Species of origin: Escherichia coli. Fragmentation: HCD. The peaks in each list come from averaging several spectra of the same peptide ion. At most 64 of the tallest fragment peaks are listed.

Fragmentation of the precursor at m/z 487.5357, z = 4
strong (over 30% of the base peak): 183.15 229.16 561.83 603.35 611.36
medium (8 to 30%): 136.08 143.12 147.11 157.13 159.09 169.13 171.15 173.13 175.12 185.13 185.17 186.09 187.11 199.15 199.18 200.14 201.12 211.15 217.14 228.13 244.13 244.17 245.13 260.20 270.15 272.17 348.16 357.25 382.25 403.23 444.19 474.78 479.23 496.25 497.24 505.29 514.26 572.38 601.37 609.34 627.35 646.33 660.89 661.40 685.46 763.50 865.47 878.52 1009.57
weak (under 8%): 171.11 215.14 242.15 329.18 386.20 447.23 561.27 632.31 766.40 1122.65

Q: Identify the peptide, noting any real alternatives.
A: QSLQGLVVLMDIRHPLK
Match probability: 0.99
Close rivals: none found

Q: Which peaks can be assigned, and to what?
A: 147.11 -> y1 | 260.20 -> y2 | 357.25 -> y3 | 763.50 -> y6 | 382.25 -> y6++ | 878.52 -> y7 | 1009.57 -> y8 | 505.29 -> y8++ | 1122.65 -> y9 | 561.83 -> y9++ | 611.36 -> y10++ | 329.18 -> b3 | 514.26 -> b5 | 627.35 -> b6 | 496.25 -> b5-H2O | 497.24 -> b5-NH3 | 609.34 -> b6-H2O | 386.20 -> internal-SLQG

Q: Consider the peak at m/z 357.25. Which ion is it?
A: m/z 357.25 is due to y3, that is, the last 3 residues (PLK), charge 1+.